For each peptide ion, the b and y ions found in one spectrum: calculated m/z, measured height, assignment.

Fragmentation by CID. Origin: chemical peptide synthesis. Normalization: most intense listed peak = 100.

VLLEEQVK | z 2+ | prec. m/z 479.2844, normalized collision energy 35
147.113 1 y1
213.160 26 b2
326.244 5 b3
373.208 9 y6²⁺
374.240 2 y3
429.750 3 y7²⁺
455.286 3 b4
503.282 6 y4
584.329 1 b5
632.325 19 y5
712.388 2 b6
745.409 100 y6
811.456 5 b7
858.493 4 y7

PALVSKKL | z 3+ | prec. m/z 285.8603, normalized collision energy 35
132.102 3 y1
169.097 34 b2
238.166 9 y4²⁺
260.197 9 y2
344.242 29 y6²⁺
362.739 26 b7²⁺
379.760 100 y7²⁺
381.250 14 b4
388.292 6 y3
475.324 14 y4
574.392 6 y5

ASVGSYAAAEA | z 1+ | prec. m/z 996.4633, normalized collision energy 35
361.172 3 y4
432.209 4 y5
565.262 6 b6
595.272 8 y6
636.299 10 b7
682.304 3 y7
707.336 21 b8
739.326 8 y8
778.373 31 b9
838.394 9 y9
907.416 100 b10
925.426 1 y10

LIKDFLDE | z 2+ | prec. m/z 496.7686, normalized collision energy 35
148.060 5 y1
227.175 24 b2
263.087 24 y2
355.270 2 b3
376.171 6 y3
423.242 12 b7²⁺
470.297 3 b4
523.240 2 y4
617.366 5 b5
638.267 5 y5
730.450 29 b6
766.362 100 y6
845.477 24 b7
879.446 5 y7

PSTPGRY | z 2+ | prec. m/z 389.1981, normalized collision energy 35
182.081 4 y1
185.092 18 b2
246.632 20 y4²⁺
286.140 16 b3
297.156 5 y5²⁺
298.661 4 b6²⁺
383.193 18 b4
395.204 7 y3
492.257 100 y4
593.304 49 y5
680.336 24 y6

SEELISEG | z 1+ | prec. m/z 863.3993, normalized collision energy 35
292.114 2 y3
346.124 13 b3
405.198 5 y4
459.209 42 b4
518.282 4 y5
572.293 100 b5
647.325 8 y6
659.325 34 b6
788.367 86 b7

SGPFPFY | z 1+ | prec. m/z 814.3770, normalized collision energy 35
329.150 6 y2
389.182 2 b4
426.202 100 y3
486.235 5 b5
573.271 3 y4
633.303 38 b6
670.324 32 y5
727.345 2 y6

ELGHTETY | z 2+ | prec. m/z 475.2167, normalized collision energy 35
182.081 100 y1
243.134 3 b2
283.129 50 y2
354.153 3 y6²⁺
384.680 7 b7²⁺
412.171 3 y3
437.214 3 b4
513.219 3 y4
538.262 1 b5
650.278 23 y5
667.305 13 b6
707.299 14 y6
768.352 39 b7

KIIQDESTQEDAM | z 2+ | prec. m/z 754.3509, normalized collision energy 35
221.095 1 y2
242.186 2 b2
336.122 3 y3
355.270 7 b3
465.165 7 y4
483.329 7 b4
522.272 1 b9²⁺
586.793 4 b10²⁺
593.224 8 y5
598.356 8 b5
644.307 35 b11²⁺
679.825 100 b12²⁺
694.271 7 y6
727.398 25 b6
781.303 9 y7
814.430 11 b7
910.346 5 y8
915.478 16 b8
1025.373 9 y9
1043.537 26 b9
1153.431 12 y10
1172.579 19 b10
1266.515 4 y11
1287.606 12 b11
1358.643 4 b12

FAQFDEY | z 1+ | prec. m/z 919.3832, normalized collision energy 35
311.124 1 y2
347.171 15 b3
494.240 16 b4
573.219 14 y4
609.267 35 b5
701.278 24 y5
738.309 100 b6
772.315 2 y6